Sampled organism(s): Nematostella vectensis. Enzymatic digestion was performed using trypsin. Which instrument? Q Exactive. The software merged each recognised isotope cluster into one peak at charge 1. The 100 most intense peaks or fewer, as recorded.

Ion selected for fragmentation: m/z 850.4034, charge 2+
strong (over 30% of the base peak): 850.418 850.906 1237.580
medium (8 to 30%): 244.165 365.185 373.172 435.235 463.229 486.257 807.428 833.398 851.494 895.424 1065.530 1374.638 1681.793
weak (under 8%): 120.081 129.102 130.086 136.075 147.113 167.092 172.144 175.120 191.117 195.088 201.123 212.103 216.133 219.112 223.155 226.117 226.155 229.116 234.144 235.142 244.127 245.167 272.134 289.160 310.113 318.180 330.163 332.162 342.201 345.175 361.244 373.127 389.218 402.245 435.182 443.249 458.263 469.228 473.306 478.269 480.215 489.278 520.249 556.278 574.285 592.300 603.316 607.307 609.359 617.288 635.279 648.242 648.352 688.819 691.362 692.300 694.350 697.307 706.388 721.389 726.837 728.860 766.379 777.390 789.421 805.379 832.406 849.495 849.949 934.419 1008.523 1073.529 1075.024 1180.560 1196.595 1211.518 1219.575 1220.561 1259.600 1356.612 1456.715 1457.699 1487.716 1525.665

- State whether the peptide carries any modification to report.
  Yes, the peptide has cyclisation to pyroglutamate on the N-terminus.

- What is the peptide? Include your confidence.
  [Gln->pyro-Glu]-QTLHGDGIEYNSLNR (confidence 0.99)

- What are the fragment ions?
  y11 1237.580 | y12 1374.638 | b4 463.229 | a4 435.235 | y9 1065.530 | y7 895.424 | b6 635.279 | y10 1180.560 | y6 766.379 | y12-H2O 1356.612 | y1 175.120 | b5 520.249 | b8 805.379 | b7 692.300 | b9 934.419 | a8 777.390 | y5 603.316 | y4 489.278 | y2 289.160 | internal HGD 310.113 | y13 1487.716 | internal HG 195.088 | y8 1008.523 | y2-NH3 272.134 | y11-NH3 1220.561 | internal HG-CO 167.092 | immonium Y 136.075 | y11-H2O 1219.575 | y3 402.245 | b14 1525.665 | b11 1211.518 | internal SL 201.123

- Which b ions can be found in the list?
  b4, b5, b6, b7, b8, b9, b11 and b14.

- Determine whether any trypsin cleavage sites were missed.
  Missed sites: 0.

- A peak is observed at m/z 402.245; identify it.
  For m/z 402.245, the assignment is y3: the last 3 residues (LNR), charge 1+.